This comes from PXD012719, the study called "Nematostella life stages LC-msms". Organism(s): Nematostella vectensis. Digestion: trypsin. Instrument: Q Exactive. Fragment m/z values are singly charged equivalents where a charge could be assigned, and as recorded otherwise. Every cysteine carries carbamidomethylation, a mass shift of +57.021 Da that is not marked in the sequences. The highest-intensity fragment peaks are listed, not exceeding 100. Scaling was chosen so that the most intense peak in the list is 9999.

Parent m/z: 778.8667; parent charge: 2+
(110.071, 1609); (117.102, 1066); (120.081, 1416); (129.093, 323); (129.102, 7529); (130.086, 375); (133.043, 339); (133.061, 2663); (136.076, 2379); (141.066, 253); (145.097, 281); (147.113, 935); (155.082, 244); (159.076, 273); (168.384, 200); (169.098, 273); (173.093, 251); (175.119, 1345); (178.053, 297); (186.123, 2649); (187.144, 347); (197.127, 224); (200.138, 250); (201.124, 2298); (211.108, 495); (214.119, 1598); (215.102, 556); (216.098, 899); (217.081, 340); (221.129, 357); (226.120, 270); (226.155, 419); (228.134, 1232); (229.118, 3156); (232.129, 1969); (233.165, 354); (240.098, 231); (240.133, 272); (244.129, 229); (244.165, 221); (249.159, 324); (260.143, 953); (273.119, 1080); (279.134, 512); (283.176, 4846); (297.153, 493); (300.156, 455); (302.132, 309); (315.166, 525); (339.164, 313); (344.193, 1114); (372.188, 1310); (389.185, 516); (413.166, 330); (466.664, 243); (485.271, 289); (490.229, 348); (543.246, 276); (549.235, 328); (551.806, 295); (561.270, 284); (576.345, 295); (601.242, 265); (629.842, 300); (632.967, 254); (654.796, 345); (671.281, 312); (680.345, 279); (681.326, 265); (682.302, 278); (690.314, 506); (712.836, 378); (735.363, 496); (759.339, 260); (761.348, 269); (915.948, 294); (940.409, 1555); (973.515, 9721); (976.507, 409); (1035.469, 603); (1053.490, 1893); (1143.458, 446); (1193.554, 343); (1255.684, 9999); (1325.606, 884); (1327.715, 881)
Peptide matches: {"MKETAESYLGTNVN": "secure"}
Mods: none
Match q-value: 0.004
Protein's organism: Nematostella vectensis
Neutral mass: 1555.719 Da
Peptide ends: one end was not made by the enzyme
Ions assigned: y1+ 133.061, immonium Y 136.076, y2-H2O+ 214.119, y2-NH3+ 215.102, y2+ 232.129, b2+ 260.143, b3+ 389.185, b4+ 490.229, b5+ 561.270, b12-NH3++ 654.796, b6+ 690.314, b13++ 712.836, b7-H2O+ 759.339, b8+ 940.409, b9+ 1053.490, b11-H2O+ 1193.554, b12+ 1325.606